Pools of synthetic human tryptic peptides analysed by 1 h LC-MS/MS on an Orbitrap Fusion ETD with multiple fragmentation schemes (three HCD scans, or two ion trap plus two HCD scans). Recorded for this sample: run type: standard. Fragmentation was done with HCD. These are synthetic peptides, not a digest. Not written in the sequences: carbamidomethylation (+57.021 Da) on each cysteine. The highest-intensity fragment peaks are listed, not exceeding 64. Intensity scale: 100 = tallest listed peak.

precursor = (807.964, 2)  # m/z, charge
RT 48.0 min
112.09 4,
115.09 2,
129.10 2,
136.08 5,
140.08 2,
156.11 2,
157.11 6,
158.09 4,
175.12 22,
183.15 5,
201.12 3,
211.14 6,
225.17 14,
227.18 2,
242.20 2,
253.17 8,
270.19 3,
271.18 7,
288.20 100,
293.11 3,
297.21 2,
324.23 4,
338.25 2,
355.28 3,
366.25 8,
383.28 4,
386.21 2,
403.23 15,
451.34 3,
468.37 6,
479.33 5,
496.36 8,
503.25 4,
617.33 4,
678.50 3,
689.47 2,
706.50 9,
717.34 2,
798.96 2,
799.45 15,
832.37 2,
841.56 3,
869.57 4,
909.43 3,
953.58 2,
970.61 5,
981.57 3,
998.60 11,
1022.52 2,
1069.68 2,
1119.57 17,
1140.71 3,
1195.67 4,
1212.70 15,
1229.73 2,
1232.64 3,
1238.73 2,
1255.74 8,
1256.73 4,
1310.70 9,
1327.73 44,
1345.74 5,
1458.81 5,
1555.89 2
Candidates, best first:
1. RILLPLYEVDDLR (99%)
PTMs: none | Formula: C74H123N19O21 | Calculated monoisotopic mass: 1613.9141 Da | Explained intensity: 87% | Cleavages seen: 11 of 12 | Measured neutral mass: 1613.913 Da | Residues the ladder does not order: V9-D10
Fragment ions: 112.09 [R-NH3 immonium], 136.08 [Y immonium], 157.11 [y1-H2O], 158.09 [y1-NH3], 175.12 [y1], 183.15 [internal-LP-CO], 211.14 [internal-LP], 227.18 [internal-IL], 242.20 [a2], 253.17 [b2-NH3], 270.19 [b2], 271.18 [y2-NH3], 288.20 [y2], 293.11 [internal-YE], 324.23 [internal-LLP], 355.28 [a3], 366.25 [b3-NH3], 383.28 [b3], 386.21 [y3-NH3], 403.23 [y3], 468.37 [a4], 479.33 [b4-NH3], 496.36 [b4], 503.25 [y8-NH3 2+], 617.33 [y5], 678.50 [a6], 689.47 [b6-NH3], 706.50 [b6], 717.34 [internal-PLYEVD], 798.96 [precursor-H2O 2+], 799.45 [precursor-NH3 2+], 841.56 [a7], 869.57 [b7], 909.43 [y7], 970.61 [a8], 981.57 [b8-NH3], 998.60 [b8], 1022.52 [y8], 1119.57 [y9], 1195.67 [b10-NH3], 1212.70 [b10], 1232.64 [y10], 1310.70 [b11-NH3], 1327.73 [b11], 1345.74 [y11], 1458.81 [y12]